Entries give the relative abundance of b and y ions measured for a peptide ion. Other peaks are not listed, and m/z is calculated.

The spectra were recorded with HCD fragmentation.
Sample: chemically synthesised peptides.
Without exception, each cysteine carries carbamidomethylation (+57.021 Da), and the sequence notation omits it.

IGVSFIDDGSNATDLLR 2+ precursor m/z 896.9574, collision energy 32
1679.823  166 y16+
1622.802  52 y15+
1523.734  2079 y14+
1505.712  208 b15+
1436.702  2021 y13+
1392.628  48 b14+
1289.633  5234 y12+
1176.553  10000 b12+
1176.549  10000 y11+
1061.522  3767 y10+
946.495  5200 y9+
889.474  951 y8+
847.420  140 b8+
840.415  81 y16++
802.442  1212 y7+
762.370  67 y14++
732.393  122 b7+
718.854  119 y13++
688.399  983 y6+
645.320  205 y12++
617.366  1384 b6+
617.362  1384 y5+
516.314  699 y4+
504.282  1564 b5+
401.287  2639 y3+
357.213  865 b4+
288.203  614 y2+
270.181  906 b3+
175.119  1555 y1+
171.113  1681 b2+

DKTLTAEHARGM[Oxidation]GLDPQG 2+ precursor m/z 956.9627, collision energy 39
919.447  3115 b17++
458.261  1069 b4+
416.178  999 y4+
345.177  4155 b3+
301.151  10000 y3+
244.129  5542 b2+
204.098  2781 y2+

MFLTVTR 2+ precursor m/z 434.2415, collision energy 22
736.435  3308 y6+
592.316  15 b5+
589.367  10000 y5+
493.248  141 b4+
476.283  4236 y4+
392.200  754 b3+
375.235  806 y3+
368.721  256 y6++
295.187  276 y5++
279.116  4463 b2+
276.167  315 y2+
175.119  127 y1+

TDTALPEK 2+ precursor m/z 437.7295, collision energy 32
773.404  1143 y7+
658.377  3411 y6+
557.329  1328 y5+
486.292  1781 y4+
373.208  10000 y3+
318.130  437 b3+
276.155  695 y2+
217.082  3442 b2+
147.113  1414 y1+

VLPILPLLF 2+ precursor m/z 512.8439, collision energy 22
859.602  4421 b8+
812.528  2603 y7+
746.517  5083 b7+
633.433  803 b6+
536.381  3577 b5+
489.307  3008 y4+
423.297  1427 b4+
279.170  2300 y2+
213.160  2612 b2+
166.086  10000 y1+

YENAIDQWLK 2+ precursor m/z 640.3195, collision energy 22
1133.526  491 b9+
1116.568  837 y9+
1020.442  237 b8+
987.526  7539 y8+
873.483  2097 y7+
834.363  177 b7+
802.446  4194 y6+
706.304  450 b6+
689.362  5249 y5+
591.277  1327 b5+
574.335  1142 y4+
558.788  481 y9++
494.267  1187 y8++
478.193  3716 b4+
446.276  923 y3+
437.245  53 y7++
407.156  2827 b3+
401.727  28 y6++
293.113  10000 b2+
260.197  1054 y2+
147.113  2332 y1+

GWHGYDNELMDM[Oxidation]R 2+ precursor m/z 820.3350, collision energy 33
1396.562  432 y11+
1318.516  1658 b11+
1259.503  7134 y10+
1203.489  1345 b10+
1202.482  1954 y9+
1072.448  944 b9+
1039.418  2155 y8+
959.364  1422 b8+
924.391  2059 y7+
830.322  328 b7+
716.279  2362 b6+
698.785  10000 y11++
681.306  1237 y5+
601.252  1132 b5+
568.222  1039 y4+
438.188  4246 b4+
437.181  748 y3+
381.167  9888 b3+
322.154  9043 y2+
244.108  687 b2+
175.119  3940 y1+